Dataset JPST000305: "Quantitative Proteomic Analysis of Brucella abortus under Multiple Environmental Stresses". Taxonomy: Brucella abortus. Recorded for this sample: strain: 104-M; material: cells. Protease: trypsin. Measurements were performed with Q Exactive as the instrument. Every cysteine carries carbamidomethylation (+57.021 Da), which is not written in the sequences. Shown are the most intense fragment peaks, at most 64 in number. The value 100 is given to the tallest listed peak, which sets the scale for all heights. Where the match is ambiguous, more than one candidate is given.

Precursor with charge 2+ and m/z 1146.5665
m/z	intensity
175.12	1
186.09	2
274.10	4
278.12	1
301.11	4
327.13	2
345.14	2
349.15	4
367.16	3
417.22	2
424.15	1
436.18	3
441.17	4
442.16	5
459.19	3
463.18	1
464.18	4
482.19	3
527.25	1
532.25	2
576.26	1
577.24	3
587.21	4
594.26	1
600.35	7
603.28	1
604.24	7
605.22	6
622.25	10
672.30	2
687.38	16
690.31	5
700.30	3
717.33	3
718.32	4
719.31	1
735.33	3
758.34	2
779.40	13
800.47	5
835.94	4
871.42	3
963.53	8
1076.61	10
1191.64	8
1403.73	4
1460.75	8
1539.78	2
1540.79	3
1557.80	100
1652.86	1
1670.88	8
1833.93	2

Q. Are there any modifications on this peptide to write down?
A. No, nothing to report.

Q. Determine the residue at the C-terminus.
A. That is arginine (R).

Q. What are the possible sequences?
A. SADANYLPGPDDIYISPSQLR (secure, 99%)

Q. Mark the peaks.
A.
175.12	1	y1
186.09	2	int AN
274.10	4	b3
278.12	1	int NY
301.11	4	int DAN
327.13	2	b4-H2O
345.14	2	b4
349.15	4	int ANY
367.16	3	int PGPD
417.22	2	?
424.15	1	?
436.18	3	?
441.17	4	b5-H2O
442.16	5	b5-NH3
459.19	3	b5
463.18	1	?
464.18	4	int DANY
482.19	3	int PGPDD
527.25	1	?
532.25	2	?
576.26	1	?
577.24	3	?
587.21	4	?
594.26	1	?
600.35	7	y5
603.28	1	?
604.24	7	b6-H2O
605.22	6	b6-NH3
622.25	10	b6
672.30	2	?
687.38	16	y6
690.31	5	?
700.30	3	?
717.33	3	b7-H2O
718.32	4	?
719.31	1	?
735.33	3	b7
758.34	2	?
779.40	13	y14²⁺
800.47	5	y7
835.94	4	y15²⁺
871.42	3	?
963.53	8	y8
1076.61	10	y9
1191.64	8	y10
1403.73	4	y12
1460.75	8	y13
1539.78	2	y14-H2O
1540.79	3	y14-H2O+i
1557.80	100	y14
1652.86	1	y15-H2O
1670.88	8	y15
1833.93	2	y16

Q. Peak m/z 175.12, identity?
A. The ion y1 gives the peak at m/z 175.12; it corresponds to the last residue (R), charge 1+.

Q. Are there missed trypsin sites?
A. None were missed.

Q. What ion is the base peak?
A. The m/z 1557.80 peak is y14, meaning the last 14 residues (PGPDDIYISPSQLR), charge 1+.

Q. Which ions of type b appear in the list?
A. b3, b4, b5, b6 and b7.